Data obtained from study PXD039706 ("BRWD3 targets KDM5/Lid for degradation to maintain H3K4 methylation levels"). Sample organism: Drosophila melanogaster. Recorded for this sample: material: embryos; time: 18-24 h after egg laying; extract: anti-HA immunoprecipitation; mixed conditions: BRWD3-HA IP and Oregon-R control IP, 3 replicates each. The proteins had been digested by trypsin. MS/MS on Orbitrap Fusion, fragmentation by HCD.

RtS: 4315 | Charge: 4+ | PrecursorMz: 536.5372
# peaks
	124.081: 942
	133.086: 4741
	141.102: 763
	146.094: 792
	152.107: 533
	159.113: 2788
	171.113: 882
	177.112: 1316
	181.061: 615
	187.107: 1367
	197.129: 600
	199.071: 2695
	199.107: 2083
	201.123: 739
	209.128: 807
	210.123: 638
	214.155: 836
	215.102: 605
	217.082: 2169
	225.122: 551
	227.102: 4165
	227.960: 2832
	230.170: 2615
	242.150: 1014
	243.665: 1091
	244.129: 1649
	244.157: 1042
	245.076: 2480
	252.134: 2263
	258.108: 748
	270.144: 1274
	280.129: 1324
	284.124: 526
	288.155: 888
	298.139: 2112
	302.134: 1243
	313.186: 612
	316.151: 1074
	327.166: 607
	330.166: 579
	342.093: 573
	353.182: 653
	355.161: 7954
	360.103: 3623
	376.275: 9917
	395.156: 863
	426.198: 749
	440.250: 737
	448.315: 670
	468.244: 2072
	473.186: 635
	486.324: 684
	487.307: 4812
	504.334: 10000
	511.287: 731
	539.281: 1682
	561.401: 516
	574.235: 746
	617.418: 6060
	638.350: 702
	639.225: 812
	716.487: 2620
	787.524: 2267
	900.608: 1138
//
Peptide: (ac)-SSVDEDLTPEQIAVLQK(tmt) (near certain, 99%)
Molecular formula: C90[13C]4H156N21[15N]O34; Monoisotopic mass: 2142.1259 Da; Intensity explained: 60%; Cleavages seen: 8 of 16; Protein's organism: Drosophila melanogaster; Neutral mass: 2142.120 Da; Residues whose order the peaks leave open: S1-S2, D4-Q11
Matched peaks:
mz,ion
199.071,b2-H2O
217.082,b2
230.170,tag ion
244.157,y2-NH3^2
284.124,int. SVD-H2O
288.155,a3
298.139,b3-H2O
302.134,int. SVD
313.186,int. QIA
316.151,b3
330.166,int. DLT
342.093,int. DED-H2O
355.161,int. PEQ
360.103,int. DED
376.275,y1
468.244,int. PEQI
473.186,int. DEDL
486.324,y2-H2O
487.307,y2-NH3
504.334,y2
539.281,int. PEQIA
617.418,y3
638.350,int. PEQIAV
716.487,y4
787.524,y5
900.608,y6